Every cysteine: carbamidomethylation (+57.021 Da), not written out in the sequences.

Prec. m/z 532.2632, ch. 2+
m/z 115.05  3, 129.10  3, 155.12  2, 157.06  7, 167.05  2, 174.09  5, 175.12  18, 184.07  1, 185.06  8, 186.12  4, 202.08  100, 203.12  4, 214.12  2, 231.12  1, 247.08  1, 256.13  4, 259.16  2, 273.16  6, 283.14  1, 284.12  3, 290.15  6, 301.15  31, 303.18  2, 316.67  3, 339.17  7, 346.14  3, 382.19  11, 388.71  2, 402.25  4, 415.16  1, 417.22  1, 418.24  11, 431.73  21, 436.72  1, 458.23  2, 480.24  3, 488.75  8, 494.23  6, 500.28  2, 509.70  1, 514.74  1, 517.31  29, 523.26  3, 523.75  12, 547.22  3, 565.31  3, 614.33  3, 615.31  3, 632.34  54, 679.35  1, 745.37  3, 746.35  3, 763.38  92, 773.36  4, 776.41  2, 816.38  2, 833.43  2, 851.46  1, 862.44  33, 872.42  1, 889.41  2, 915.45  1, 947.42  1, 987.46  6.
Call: SNVMDVKDR (confidence 99%)
PTMs: none
Mass error: -0.9 ppm
Order taken from the database: none
Labelled peaks: 174.09: a2, 175.12: y1, 184.07: b2-H2O, 185.06: b2-NH3, 186.12: int NV-CO, 202.08: b2, 203.12: int VM-CO, 214.12: int NV, 231.12: int VM, 247.08: int MD, 259.16: y4(2+), 273.16: a3, 283.14: b3-H2O, 284.12: b3-NH3, 290.15: y2, 301.15: b3, 316.67: y5(2+), 346.14: int VMD, 382.19: y6(2+), 415.16: b4-NH3, 418.24: y3, 431.73: y7(2+), 480.24: y8-NH3(2+), 488.75: y8(2+), 500.28: y4-NH3, 517.31: y4, 523.26: p-H2O(2+), 523.75: p-NH3(2+), 547.22: b5, 614.33: y5-H2O, 615.31: y5-NH3, 632.34: y5, 745.37: y6-H2O, 746.35: y6-NH3, 763.38: y6, 862.44: y7, 889.41: b8
Probable co-eluting peptide: DNGPNYVQR, charge 2, m/z 531.75; its peaks: 303.18: y2, 402.25: y3, 565.31: y4, 679.35: y5, 776.41: y6, 833.43: y7

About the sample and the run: The data were collected using HCD fragmentation. Material: synthetic peptides.